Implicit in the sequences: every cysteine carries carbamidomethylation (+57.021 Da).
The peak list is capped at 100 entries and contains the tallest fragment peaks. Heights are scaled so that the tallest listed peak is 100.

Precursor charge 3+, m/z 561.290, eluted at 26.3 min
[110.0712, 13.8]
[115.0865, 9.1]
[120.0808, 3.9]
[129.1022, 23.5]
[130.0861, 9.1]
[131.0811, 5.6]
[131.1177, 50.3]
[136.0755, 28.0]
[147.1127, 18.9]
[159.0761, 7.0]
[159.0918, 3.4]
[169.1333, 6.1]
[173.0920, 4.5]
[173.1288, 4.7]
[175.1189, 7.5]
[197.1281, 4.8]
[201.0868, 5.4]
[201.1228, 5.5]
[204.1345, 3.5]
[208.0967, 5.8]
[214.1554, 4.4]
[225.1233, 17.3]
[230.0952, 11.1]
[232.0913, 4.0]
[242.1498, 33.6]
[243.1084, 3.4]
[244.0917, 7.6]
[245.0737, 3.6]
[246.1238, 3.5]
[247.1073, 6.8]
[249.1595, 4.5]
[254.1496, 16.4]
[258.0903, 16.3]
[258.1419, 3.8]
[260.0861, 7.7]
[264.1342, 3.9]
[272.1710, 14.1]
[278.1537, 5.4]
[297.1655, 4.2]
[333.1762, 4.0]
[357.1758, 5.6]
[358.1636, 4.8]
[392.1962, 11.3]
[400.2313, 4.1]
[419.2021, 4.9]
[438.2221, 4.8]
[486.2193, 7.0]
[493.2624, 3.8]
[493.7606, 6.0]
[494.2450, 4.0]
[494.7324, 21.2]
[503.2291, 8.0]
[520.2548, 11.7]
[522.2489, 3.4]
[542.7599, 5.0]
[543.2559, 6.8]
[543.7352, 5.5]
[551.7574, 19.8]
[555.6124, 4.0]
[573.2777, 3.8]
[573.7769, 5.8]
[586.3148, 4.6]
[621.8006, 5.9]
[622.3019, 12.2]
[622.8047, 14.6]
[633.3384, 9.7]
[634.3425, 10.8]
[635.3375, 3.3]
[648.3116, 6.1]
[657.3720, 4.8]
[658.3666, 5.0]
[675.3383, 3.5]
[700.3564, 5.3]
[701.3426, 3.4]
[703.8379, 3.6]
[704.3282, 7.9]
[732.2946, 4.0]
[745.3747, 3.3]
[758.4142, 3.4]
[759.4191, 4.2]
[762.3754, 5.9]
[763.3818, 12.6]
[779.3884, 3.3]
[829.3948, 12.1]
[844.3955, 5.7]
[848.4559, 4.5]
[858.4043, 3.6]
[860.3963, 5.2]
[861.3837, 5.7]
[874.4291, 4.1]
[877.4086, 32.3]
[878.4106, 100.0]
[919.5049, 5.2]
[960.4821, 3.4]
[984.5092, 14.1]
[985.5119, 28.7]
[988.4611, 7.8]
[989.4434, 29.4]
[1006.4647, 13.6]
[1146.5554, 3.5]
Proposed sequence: RWIHEDVERQWK (0.90)
PTMs: none
Chemical formula: C76H112N24O20
Calculated mass: 1680.8485 Da
Bonds covered: 6 of 11
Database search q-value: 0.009
Protein: Calumenin (Calu, O35887)
Neutral mass: 1680.848 Da
Labelled peaks: y1-H2O = 129.1022 | y1 = 147.1127 | immonium H = 110.0712 | y11²⁺ = 763.3818 | y1-NH3 = 130.0861 | b6²⁺ = 419.2021 | b4²⁺ = 297.1655 | prec-NH3³⁺ = 555.6124 | b10²⁺ = 675.3383 | immonium W = 159.0918 | y7 = 960.4821

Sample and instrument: The study covers Homo sapiens and Mus musculus. Enzyme: trypsin. Fragmentation was carried out by HCD.